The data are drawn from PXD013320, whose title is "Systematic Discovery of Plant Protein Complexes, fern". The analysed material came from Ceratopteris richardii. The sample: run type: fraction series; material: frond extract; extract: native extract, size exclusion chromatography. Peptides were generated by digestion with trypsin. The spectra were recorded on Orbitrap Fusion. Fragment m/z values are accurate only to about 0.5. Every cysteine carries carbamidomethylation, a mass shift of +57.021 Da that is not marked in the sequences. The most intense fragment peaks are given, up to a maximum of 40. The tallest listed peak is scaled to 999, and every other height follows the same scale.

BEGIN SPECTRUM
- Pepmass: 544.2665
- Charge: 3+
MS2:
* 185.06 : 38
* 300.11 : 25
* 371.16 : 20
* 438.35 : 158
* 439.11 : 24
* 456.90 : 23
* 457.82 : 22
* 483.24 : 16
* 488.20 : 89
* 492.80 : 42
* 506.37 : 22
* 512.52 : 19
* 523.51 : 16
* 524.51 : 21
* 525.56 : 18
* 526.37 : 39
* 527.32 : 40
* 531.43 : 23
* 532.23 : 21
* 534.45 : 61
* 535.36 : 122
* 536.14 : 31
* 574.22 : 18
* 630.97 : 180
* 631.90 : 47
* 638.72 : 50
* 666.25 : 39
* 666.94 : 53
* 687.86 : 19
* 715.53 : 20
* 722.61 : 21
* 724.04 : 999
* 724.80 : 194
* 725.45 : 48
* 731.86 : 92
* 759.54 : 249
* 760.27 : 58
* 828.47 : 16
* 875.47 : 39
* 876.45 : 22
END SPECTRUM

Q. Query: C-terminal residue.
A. Arginine [R].

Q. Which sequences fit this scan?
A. LADAYIATEAANHDR
Conf.: 99%

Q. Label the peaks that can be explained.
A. {"b2": 185.06, "b3": 300.11, "b4": 371.16, "y9²⁺": 492.80, "y11²⁺": 630.97, "y13²⁺": 724.04, "y14²⁺": 759.54}

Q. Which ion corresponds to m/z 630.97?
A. The m/z 630.97 peak is y11²⁺, meaning the last 11 residues (YIATEAANHDR), charge 2+.

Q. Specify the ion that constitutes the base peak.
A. mz=724.04; ion=y13²⁺; description=the last 13 residues (DAYIATEAANHDR), charge 2+

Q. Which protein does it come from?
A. Nucleoside phosphorylase domain-containing protein (KP509_21G031000, A0A8T2S8M7), residues 45 to 59.

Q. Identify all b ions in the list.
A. b2, b3 and b4.